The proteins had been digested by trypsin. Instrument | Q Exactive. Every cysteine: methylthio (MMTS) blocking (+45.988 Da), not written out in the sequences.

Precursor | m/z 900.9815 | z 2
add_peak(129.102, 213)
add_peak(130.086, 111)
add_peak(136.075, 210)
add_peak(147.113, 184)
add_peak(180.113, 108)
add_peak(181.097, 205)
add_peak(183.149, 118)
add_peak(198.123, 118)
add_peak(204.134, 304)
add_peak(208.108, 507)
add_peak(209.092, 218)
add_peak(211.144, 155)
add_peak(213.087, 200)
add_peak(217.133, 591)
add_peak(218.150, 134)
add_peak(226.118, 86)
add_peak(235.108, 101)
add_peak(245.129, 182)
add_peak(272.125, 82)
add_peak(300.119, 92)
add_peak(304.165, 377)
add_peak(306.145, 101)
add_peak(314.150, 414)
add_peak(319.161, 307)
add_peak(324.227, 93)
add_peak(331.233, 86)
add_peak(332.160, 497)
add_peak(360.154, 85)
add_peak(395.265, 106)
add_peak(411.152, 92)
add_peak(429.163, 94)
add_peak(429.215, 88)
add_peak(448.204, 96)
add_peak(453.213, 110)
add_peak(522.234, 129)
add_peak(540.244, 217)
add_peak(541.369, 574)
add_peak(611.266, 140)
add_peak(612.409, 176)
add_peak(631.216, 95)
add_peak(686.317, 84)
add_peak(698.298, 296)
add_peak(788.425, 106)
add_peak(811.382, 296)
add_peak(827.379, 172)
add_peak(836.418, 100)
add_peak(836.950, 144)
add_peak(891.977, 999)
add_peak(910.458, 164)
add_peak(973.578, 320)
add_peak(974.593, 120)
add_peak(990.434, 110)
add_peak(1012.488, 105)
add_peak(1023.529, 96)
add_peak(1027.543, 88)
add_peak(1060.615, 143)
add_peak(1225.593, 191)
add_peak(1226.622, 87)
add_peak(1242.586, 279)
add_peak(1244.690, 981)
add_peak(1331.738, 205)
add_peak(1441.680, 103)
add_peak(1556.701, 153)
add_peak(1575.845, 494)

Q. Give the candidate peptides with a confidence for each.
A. QPPFSPSSPTYAPLLAK, probability 99%

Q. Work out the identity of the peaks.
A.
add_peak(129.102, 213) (y1-18)
add_peak(130.086, 111) (y1-17)
add_peak(136.075, 210) (imm(Y))
add_peak(147.113, 184) (y1)
add_peak(180.113, 108) (none)
add_peak(181.097, 205) (none)
add_peak(183.149, 118) (internal PL-28)
add_peak(198.123, 118) (a2)
add_peak(204.134, 304) (none)
add_peak(208.108, 507) (b2-18)
add_peak(209.092, 218) (b2-17)
add_peak(211.144, 155) (internal PL)
add_peak(213.087, 200) (none)
add_peak(217.133, 591) (internal PF-28)
add_peak(218.150, 134) (y2)
add_peak(226.118, 86) (b2)
add_peak(235.108, 101) (internal FS)
add_peak(245.129, 182) (internal PF)
add_peak(272.125, 82) (internal SPS)
add_peak(300.119, 92) (none)
add_peak(304.165, 377) (none)
add_peak(306.145, 101) (b3-17)
add_peak(314.150, 414) (internal PFS-18)
add_peak(319.161, 307) (none)
add_peak(324.227, 93) (internal PLL)
add_peak(331.233, 86) (y3)
add_peak(332.160, 497) (internal PFS)
add_peak(360.154, 85) (none)
add_peak(395.265, 106) (internal APLL)
add_peak(411.152, 92) (none)
add_peak(429.163, 94) (none)
add_peak(429.215, 88) (internal PPFS)
add_peak(448.204, 96) (none)
add_peak(453.213, 110) (b4-17)
add_peak(522.234, 129) (none)
add_peak(540.244, 217) (b5-17)
add_peak(541.369, 574) (y5)
add_peak(611.266, 140) (none)
add_peak(612.409, 176) (y6)
add_peak(631.216, 95) (none)
add_peak(686.317, 84) (none)
add_peak(698.298, 296) (none)
add_peak(788.425, 106) (y15^2+)
add_peak(811.382, 296) (none)
add_peak(827.379, 172) (none)
add_peak(836.418, 100) (none)
add_peak(836.950, 144) (y16^2+)
add_peak(891.977, 999) (precursor-18^2+)
add_peak(910.458, 164) (none)
add_peak(973.578, 320) (y9)
add_peak(974.593, 120) (none)
add_peak(990.434, 110) (none)
add_peak(1012.488, 105) (none)
add_peak(1023.529, 96) (none)
add_peak(1027.543, 88) (none)
add_peak(1060.615, 143) (y10)
add_peak(1225.593, 191) (none)
add_peak(1226.622, 87) (none)
add_peak(1242.586, 279) (b12-18)
add_peak(1244.690, 981) (y12)
add_peak(1331.738, 205) (none)
add_peak(1441.680, 103) (none)
add_peak(1556.701, 153) (none)
add_peak(1575.845, 494) (y15)

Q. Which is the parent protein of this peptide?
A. Fatty acid synthase (LOC113465291, A0A3Q0J0F2), residues 661 to 677.

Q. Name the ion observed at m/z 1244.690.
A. m/z 1244.690: y12, the last 12 residues (PSSPTYAPLLAK), charge 1+.

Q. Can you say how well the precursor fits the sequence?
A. The theoretical m/z is 900.9802, which gives an error of +1.5 ppm.